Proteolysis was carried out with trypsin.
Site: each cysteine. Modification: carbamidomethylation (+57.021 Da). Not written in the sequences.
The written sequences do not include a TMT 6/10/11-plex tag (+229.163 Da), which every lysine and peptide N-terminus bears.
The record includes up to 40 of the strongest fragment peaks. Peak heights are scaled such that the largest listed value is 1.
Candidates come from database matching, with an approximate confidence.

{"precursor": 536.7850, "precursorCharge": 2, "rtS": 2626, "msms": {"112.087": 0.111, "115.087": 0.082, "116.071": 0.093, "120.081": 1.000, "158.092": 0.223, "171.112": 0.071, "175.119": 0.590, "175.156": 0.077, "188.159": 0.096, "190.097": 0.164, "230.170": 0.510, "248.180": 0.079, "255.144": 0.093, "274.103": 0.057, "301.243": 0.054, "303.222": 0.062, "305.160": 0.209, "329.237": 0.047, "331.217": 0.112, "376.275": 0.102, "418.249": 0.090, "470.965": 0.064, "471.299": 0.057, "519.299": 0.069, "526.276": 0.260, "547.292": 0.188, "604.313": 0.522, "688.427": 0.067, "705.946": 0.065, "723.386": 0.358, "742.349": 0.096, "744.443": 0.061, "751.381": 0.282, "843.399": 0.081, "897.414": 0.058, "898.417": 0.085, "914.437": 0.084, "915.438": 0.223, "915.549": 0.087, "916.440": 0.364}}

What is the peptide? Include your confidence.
{"TSEGFFR": 0.99}

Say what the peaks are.
y1 +R 175.119
y4 +GFF 526.276
y6 +SE 742.349
b1 +T 331.217
b2 +S 418.249
b3 +E 547.292
b4 +G 604.313
b5 +F 751.381
y1-NH3 158.092
y2-NH3 305.160
a1 303.222
a3 519.299
a5 723.386
int SEG 274.103
Imm-R-NH3 112.087
Imm-F 120.081
intact tag 230.170

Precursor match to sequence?
The error is +0.2 ppm relative to the theoretical m/z of 536.7849.